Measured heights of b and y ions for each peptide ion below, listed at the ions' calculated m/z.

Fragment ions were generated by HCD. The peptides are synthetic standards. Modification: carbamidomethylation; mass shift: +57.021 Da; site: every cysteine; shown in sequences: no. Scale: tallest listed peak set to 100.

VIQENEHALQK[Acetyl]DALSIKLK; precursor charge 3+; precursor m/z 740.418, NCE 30
147.113/35 = y1|213.160/60 = b2|260.197/27 = y2|341.218/25 = b3|386.768/5 = y7++
388.292/24 = y3|470.261/6 = b4|501.376/15 = y4|588.408/36 = y5|701.492/22 = y6
724.362/5 = b12++|753.954/17 = y13++|772.529/31 = y7|875.497/28 = y15++|887.556/41 = y8
940.018/57 = y16++|1004.047/100 = y17++|1034.526/13 = b9|1057.662/28 = y9|1060.589/27 = y18++
1162.585/8 = b10|1185.720/15 = y10|1298.804/14 = y11|1369.841/6 = y12

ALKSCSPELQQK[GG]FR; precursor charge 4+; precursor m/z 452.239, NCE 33
175.119/30 = y1|185.128/20 = b2|322.187/79 = y2|400.255/8 = b4|467.267/8 = y6++
560.286/20 = b5|564.325/58 = y3|580.315/45 = y8++|647.318/24 = b6|692.384/100 = y4
820.442/67 = y5|873.413/19 = b8|933.526/47 = y6|1062.569/15 = y7

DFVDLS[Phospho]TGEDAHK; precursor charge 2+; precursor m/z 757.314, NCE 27
147.113/20 = y1|263.103/100 = b2|284.172/9 = y2|355.209/10 = y3|362.171/26 = b3
470.236/17 = y4|477.198/27 = b4|590.282/11 = b5|626.266/19 = y11++|656.300/21 = y6
924.346/41 = y8|1037.430/20 = y9|1152.457/43 = y10|1251.525/14 = y11

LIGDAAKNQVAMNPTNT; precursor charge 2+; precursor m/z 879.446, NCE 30
227.175/13 = b2|234.108/20 = y2|284.197/3 = b3|335.156/7 = y3|399.224/5 = b4
432.209/100 = y4|470.261/6 = b5|505.785/3 = b10++|541.298/18 = b6|546.252/19 = y5
606.824/2 = b12++|663.845/5 = b13++|669.393/7 = b7|677.292/2 = y6|712.372/2 = b14++
748.329/4 = y7|783.436/7 = b8|847.398/1 = y8|911.495/13 = b9|1010.563/23 = b10
1081.600/17 = b11|1212.641/18 = b12|1217.594/3 = y11|1288.631/2 = y12|1326.683/40 = b13
1531.717/3 = y15

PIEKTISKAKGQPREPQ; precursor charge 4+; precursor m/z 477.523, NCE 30
147.076/33 = y1|211.144/33 = b2|244.129/33 = y2|313.666/14 = y5++|340.187/14 = b3
341.710/10 = b6++|409.226/10 = y11+++|427.922/10 = b12+++|468.282/19 = b4|470.254/10 = y8++
480.604/10 = y13+++|505.773/19 = y9++|512.307/10 = b14+++|523.302/33 = y14+++|548.840/10 = b10++
555.321/52 = b15+++|566.316/62 = y15+++|569.329/10 = b5|569.820/24 = y10++|587.672/24 = b16+++
604.011/100 = y16+++|613.336/95 = y11++|626.326/81 = y5|641.380/5 = b12++|669.878/19 = y12++
720.402/38 = y13++|784.449/19 = y14++|811.406/14 = y7